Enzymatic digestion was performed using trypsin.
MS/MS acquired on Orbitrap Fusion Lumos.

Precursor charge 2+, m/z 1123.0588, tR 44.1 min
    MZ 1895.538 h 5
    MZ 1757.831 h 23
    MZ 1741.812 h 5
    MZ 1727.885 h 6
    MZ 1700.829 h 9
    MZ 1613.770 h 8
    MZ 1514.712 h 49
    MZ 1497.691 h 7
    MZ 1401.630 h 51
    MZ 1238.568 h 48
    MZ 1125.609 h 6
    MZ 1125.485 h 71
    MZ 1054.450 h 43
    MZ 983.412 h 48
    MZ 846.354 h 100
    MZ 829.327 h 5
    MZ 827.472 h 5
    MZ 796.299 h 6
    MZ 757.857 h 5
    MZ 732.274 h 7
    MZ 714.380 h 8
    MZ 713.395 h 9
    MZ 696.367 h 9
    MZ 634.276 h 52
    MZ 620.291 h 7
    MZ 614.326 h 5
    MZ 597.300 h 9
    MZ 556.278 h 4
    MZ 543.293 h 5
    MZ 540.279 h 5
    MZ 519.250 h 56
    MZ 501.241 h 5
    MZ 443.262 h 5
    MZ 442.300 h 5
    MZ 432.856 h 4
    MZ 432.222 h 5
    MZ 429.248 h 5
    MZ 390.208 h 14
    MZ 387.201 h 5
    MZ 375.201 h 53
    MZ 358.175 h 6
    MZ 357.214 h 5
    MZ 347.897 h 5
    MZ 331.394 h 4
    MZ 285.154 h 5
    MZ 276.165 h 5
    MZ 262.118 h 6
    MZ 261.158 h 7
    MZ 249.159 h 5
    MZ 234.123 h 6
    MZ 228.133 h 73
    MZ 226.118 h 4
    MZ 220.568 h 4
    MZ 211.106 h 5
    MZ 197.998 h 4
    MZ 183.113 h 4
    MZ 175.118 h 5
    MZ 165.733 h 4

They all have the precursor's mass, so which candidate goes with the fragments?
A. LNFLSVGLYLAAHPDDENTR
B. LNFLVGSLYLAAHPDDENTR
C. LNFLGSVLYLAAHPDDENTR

C; LNFLGSVLYLAAHPDDENTR. Per candidate, the matched b and y ions number 16 for A, 16 for B and 18 for C.

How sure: 0.99
Assignments: 846.35 (y7), 228.13 (b2), 1125.49 (y10), 519.25 (y4), 375.20 (b3), 634.28 (y5), 1401.63 (y12), 1514.71 (y13), 1238.57 (y11), 983.41 (y8), 1054.45 (y9), 1757.83 (y16), 390.21 (y3), 713.40 (b7-H2O), 1700.83 (y15), 714.38 (b7-NH3), 1613.77 (y14), 1497.69 (y13-NH3), 261.16 (internal FL), 732.27 (y6-NH3), 358.18 (b3-NH3), 234.12 (internal NF-CO), 262.12 (internal NF), 432.22 (internal NFLG), 175.12 (y1), 614.33 (b6-H2O), 357.21 (internal LGSV), 757.86 (y13 2+), 501.24 (y4-H2O), 211.11 (b2-NH3), 276.17 (y2), 829.33 (y7-NH3)